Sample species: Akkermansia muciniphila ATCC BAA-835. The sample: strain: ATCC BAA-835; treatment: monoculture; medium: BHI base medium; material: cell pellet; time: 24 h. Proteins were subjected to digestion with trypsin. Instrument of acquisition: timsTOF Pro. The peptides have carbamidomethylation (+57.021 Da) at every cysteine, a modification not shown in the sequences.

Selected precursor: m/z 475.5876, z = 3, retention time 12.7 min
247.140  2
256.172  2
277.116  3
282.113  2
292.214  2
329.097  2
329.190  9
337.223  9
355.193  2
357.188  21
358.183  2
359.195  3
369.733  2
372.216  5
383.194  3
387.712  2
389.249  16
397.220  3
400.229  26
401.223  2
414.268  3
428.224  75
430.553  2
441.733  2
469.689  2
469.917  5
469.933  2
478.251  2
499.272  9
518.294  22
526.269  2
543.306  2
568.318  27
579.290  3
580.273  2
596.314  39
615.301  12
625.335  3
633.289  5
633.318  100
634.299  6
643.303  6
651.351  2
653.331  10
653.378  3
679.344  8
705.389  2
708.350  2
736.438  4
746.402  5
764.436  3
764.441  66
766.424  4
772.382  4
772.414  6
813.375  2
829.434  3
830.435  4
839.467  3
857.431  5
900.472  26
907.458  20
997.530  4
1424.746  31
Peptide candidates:
- RAEAPAT[Dehydrated]LDETLR (90%)
Mods: dehydration on T7; Calculated monoisotopic mass: 1423.7419 Da; Precursor mass error: -0.7 ppm; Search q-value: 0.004; Source protein: Peptidase M16 domain protein (Amuc_0576, B2UPD6); Residues: 706-718; Species: Akkermansia muciniphila; Neutral mass: 1423.741 Da
Annotation:
| m/z | ion |
|---|---|
| 389.249 | y3 |
| 518.294 | y4 |
| 633.318 | y5 |
| 746.402 | y6 |
| 829.434 | y7 |
| 900.472 | y8 |
| 997.530 | y9 |
| 499.272 | y9++ |
| 357.188 | b3 |
| 428.224 | b4 |
| 596.314 | b6 |
| 679.344 | b7 |
| 907.458 | b9 |
| 615.301 | y5-H2O |
| 441.733 | y8-H2O++ |
| 526.269 | y10-NH3++ |
| 579.290 | b6-NH3 |
| 387.712 | b8-H2O++ |
| 329.190 | a3 |
| 400.229 | a4 |
| 568.318 | a6 |
| 651.351 | a7 |
| 469.917 | precursor-NH3+++ |
| 1424.746 | precursor |
| 383.194 | AT[Dehydrated]LD internal |